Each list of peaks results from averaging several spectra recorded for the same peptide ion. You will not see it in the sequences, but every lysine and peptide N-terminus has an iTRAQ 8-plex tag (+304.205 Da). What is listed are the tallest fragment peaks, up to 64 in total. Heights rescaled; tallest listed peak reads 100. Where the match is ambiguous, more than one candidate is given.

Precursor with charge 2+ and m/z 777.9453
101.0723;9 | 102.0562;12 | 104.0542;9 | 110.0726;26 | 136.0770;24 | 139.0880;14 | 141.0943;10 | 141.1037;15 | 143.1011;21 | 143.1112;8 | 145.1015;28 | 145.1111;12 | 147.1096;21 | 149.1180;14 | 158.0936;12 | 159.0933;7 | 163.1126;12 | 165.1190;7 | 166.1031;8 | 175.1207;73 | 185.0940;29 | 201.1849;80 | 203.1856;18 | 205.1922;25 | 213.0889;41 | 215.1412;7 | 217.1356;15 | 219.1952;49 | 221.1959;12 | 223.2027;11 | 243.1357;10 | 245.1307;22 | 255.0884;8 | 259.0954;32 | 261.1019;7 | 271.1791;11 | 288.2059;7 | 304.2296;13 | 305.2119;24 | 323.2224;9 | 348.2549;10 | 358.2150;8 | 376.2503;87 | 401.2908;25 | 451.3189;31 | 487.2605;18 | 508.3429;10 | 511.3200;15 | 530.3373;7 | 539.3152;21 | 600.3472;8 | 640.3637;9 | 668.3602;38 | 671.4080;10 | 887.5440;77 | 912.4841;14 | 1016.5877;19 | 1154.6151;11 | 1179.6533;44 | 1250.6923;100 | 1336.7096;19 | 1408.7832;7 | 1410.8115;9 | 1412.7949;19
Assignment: AYEPFIELLR, probability 0.99
Modifications: only the fixed ones; Calculated monoisotopic mass: 1553.8760 Da; Intensity explained: 41%; Bonds covered: 8 of 9; Protein: 4-alpha-glucanotransferase (malQ, P15977); Residues: 427-436; Order taken from the database: P4-F5
Peak identities:
E immonium	102.0562
Y immonium	136.0770
y1-NH3	158.0936
y1	175.1207
y2-NH3	271.1791
y2	288.2059
whole tag	305.2119
a1	348.2549
internal PFI	358.2150
b1	376.2503
y3	401.2908
internal EPFI	487.2605
a2	511.3200
y4	530.3373
b2	539.3152
internal PFIEL	600.3472
a3	640.3637
b3	668.3602
y7	887.5440
b5	912.4841
y8	1016.5877
b7	1154.6151
y9	1179.6533

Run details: Sample organism: Escherichia coli. Method used for fragmentation: HCD.